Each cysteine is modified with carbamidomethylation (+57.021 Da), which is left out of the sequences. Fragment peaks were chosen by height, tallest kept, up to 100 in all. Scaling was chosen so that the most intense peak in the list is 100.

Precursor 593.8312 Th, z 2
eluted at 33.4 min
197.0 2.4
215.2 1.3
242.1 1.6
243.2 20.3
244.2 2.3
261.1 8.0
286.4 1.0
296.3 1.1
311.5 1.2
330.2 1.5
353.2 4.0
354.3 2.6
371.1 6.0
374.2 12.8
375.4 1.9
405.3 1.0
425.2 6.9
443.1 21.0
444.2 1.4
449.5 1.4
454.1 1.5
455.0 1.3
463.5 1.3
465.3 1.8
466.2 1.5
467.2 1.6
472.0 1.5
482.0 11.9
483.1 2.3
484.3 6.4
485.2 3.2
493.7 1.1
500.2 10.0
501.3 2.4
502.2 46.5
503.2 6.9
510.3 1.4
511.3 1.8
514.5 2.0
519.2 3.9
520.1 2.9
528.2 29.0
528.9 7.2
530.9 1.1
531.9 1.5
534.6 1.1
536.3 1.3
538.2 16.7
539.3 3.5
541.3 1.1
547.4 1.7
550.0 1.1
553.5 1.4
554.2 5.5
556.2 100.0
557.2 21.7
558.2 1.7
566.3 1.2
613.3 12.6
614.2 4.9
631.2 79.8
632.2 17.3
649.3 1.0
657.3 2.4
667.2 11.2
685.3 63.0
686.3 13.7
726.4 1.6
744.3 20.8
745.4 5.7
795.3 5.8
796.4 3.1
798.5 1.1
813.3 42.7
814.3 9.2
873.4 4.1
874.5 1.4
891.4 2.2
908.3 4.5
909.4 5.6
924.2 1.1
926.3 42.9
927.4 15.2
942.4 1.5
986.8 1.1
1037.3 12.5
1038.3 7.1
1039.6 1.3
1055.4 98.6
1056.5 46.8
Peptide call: LSLEIEQLEL (prob. 99%)
Mass error: -1.2 ppm
Intensity explained: 84%
Bonds covered: 7 of 9
Source protein: C4b-binding protein alpha chain (C4BPA, P04003)
Organism: Homo sapiens
Neutral mass: 1185.648 Da
Peptide ends: one end was not made by the enzyme
Assigned peaks: 261.1 (y2) | 374.2 (y3) | 375.4 (y3 13C) | 425.2 (b4-H2O) | 443.1 (b4) | 444.2 (b4 13C) | 502.2 (y4) | 503.2 (y4 13C) | 528.2 (a5) | 538.2 (b5-H2O) | 539.3 (b5-H2O 13C) | 556.2 (b5) | 557.2 (b5 13C) | 613.3 (y5-H2O) | 631.2 (y5) | 632.2 (y5 13C) | 657.3 (a6) | 667.2 (b6-H2O) | 685.3 (b6) | 686.3 (b6 13C) | 744.3 (y6) | 745.4 (y6 13C) | 795.3 (b7-H2O) | 813.3 (b7) | 814.3 (b7 13C) | 873.4 (y7) | 874.5 (y7 13C) | 908.3 (b8-H2O) | 909.4 (b8-NH3) | 926.3 (b8) | 927.4 (b8 13C) | 1037.3 (b9-H2O) | 1038.3 (b9-H2O 13C) | 1055.4 (b9) | 1056.5 (b9 13C)

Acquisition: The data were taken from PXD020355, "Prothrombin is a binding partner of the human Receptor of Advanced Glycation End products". The sample comes from Homo sapiens. Sample conditions: material: plasma; extract: pull-down eluate, SDS-PAGE gel band, trypsin and chymotrypsin in-gel digest; fraction: gel spot 63. Proteins were cut into peptides with trypsin. Data were collected with CID fragmentation on LTQ Orbitrap. Low-resolution MS/MS; allow 0.5 m/z on fragment masses.